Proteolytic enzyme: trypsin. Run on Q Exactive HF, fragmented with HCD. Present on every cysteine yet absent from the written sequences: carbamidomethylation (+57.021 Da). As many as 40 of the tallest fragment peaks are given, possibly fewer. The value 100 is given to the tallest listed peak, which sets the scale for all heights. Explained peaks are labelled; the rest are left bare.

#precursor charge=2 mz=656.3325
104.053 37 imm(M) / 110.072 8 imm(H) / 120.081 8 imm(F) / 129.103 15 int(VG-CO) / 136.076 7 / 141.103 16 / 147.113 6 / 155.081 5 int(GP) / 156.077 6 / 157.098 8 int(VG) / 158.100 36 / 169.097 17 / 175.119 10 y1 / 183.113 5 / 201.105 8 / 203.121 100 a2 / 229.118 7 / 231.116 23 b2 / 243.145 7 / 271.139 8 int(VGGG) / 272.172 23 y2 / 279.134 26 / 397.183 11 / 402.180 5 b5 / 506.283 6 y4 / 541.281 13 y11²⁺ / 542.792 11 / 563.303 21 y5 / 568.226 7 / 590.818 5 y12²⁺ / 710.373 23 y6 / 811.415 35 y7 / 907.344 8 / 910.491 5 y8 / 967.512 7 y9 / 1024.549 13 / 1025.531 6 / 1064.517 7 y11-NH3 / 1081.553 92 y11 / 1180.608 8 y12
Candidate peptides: {"MVGGGVTFGPHPR": 0.99}
Monoisotopic mass: 1310.6554 Da
Intensity explained: 71%
Bonds covered: 10 of 12
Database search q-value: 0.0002
Order not fixed by the main ion series: P10-H11